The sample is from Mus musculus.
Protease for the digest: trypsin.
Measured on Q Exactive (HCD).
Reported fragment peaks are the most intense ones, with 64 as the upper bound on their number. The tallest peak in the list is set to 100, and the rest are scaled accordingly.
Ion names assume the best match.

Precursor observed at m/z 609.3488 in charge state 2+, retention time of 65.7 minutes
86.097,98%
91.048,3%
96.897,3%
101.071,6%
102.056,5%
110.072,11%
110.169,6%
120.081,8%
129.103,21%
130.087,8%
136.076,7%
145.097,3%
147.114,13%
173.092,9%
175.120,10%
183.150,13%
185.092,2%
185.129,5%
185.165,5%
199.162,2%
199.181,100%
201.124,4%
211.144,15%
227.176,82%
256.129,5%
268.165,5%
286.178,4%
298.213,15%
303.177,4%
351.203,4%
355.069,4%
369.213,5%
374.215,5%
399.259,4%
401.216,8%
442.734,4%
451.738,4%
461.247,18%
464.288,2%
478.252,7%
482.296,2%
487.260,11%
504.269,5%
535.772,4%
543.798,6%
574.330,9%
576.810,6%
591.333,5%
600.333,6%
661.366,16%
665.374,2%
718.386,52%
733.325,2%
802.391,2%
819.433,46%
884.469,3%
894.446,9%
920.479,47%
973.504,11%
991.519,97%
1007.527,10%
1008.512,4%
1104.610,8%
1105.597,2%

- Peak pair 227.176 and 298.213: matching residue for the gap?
  The match is alanine (A): gap 71.037, residue mass 71.037.

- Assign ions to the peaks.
  immonium L/I 86.097 | immonium Q 101.071 | int AT-CO 145.097 | int AT 173.092 | y1 175.120 | int LA 185.129 | a2 199.181 | int SI 201.124 | b2 227.176 | int LAT-H2O 268.165 | int LAT 286.178 | b3 298.213 | y2 303.177 | y3 374.215 | b4 399.259 | y8-H2O++ 401.216 | y9-H2O++ 451.738 | y4 461.247 | b5-H2O 482.296 | y10-H2O++ 487.260 | y11-H2O++ 543.798 | y5 574.330 | y6 661.366 | y7 718.386 | y8 819.433 | y9 920.479 | y10-H2O 973.504 | y10 991.519 | y11 1104.610

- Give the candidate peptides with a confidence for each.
  * ILATTGSISAQR (confidence 0.99)